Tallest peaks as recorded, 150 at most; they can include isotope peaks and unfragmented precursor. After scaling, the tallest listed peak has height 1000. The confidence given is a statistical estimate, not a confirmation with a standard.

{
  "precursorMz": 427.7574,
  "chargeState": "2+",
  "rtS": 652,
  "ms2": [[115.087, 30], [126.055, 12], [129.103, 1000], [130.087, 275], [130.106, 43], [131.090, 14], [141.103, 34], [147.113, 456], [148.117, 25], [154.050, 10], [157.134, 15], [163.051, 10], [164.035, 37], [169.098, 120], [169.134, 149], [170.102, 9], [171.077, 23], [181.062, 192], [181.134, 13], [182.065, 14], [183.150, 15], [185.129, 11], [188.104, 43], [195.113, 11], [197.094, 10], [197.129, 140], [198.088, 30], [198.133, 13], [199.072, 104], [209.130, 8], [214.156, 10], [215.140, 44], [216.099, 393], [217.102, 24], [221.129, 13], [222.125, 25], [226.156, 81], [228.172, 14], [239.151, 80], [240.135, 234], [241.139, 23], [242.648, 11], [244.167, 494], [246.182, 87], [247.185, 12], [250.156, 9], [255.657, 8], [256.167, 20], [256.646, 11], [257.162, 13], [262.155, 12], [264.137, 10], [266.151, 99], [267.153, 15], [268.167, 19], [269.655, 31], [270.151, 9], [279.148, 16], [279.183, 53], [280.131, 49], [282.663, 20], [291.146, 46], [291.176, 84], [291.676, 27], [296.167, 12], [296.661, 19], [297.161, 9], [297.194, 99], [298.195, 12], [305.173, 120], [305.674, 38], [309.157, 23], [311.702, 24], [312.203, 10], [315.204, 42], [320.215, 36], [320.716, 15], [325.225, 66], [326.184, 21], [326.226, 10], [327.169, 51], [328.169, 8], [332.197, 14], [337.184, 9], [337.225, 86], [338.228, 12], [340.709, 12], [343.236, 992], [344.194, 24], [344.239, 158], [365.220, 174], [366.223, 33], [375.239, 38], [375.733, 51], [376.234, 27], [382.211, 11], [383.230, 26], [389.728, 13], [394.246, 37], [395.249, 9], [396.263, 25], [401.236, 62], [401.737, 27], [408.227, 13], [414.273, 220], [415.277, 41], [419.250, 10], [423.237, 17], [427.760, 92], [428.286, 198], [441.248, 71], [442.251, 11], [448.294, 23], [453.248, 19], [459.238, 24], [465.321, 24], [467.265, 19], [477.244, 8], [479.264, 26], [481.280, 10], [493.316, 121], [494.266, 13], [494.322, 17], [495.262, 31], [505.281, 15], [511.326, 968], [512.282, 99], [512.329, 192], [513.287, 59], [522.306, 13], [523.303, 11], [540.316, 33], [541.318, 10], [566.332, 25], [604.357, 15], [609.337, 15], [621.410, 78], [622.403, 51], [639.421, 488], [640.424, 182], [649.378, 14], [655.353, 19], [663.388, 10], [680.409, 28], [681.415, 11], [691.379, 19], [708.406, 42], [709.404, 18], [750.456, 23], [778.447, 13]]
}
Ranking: {"SQKPAPVK": "99%"}
Theoretical neutral mass: 853.5022 Da
Error: -2.2 ppm
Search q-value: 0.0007
Measured neutral mass: 853.500 Da
Peak assignments: y_1-H2O = 129.103; y_1-NH3 = 130.087; y_1-H2O isotope = 130.106; y_1-NH3 isotope = 131.090; int PA-CO = 141.103; y_1 = 147.113; y_1 isotope = 148.117; int PA = 169.098; int PV-CO = 169.134; int PA isotope = 170.102; a_2 = 188.104; int PV = 197.129; b_2-H2O = 198.088; int PV isotope = 198.133; b_2-NH3 = 199.072; b_2 = 216.099; b_2 isotope = 217.102; b_4 2+ = 221.129; int KP = 226.156; y_2-H2O = 228.172; y_2 = 246.182; y_2 isotope = 247.185; y_5 2+ = 256.167; b_5 2+ = 256.646; int QK = 257.162; int PAP = 266.151; int PAP isotope = 267.153; int APV = 268.167; b_6-H2O 2+ = 296.167; b_6-NH3 2+ = 296.661; b_6-NH3 2+ isotope = 297.161; int KPA = 297.194; int KPA isotope = 298.195; b_6 2+ = 305.173; b_6 2+ isotope = 305.674; y_6-NH3 2+ = 311.702; y_6-NH3 2+ isotope = 312.203; y_6 2+ = 320.215; y_6 2+ isotope = 320.716; y_3-H2O = 325.225; b_3-H2O = 326.184; y_3-H2O isotope = 326.226; b_3-NH3 = 327.169; y_3 = 343.236; b_3 = 344.194; y_3 isotope = 344.239; int PAPV = 365.220; int PAPV isotope = 366.223; y_7-NH3 2+ = 375.733; y_7-NH3 2+ isotope = 376.234; int KPAP = 394.246; int KPAP isotope = 395.249; y_4-H2O = 396.263; y_4 = 414.273; y_4 isotope = 415.277; parent-NH3 2+ = 419.250; b_4-H2O = 423.237; parent 2+ = 427.760; b_4 = 441.248; b_4 isotope = 442.251; b_5-NH3 = 495.262; y_5 = 511.326; b_5 = 512.282; y_5 isotope = 512.329; b_5 isotope = 513.287; b_6 = 609.337; y_6 = 639.421; y_6 isotope = 640.424; a_7 = 680.409; a_7 isotope = 681.415; b_7-NH3 = 691.379; b_7 = 708.406; b_7 isotope = 709.404; y_7-NH3 = 750.456

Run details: The sample was prepared from Drosophila melanogaster. The study asks how the ER protein Gore-tex/Osiris23 (Gox) drives nanopore formation in Drosophila olfactory hair cuticle through ER-phagy and endocytosis. Affinity purification mass spectrometry of tagged Gox expressed in S2 cells was used to find interacting proteins, and a PTM analysis mapped Gox ubiquitination sites. Recorded for this sample: strain: Schneider 2 (S2) cells; material: cultured cells; medium: Sf-900II serum-free medium. Digestion was done with trypsin.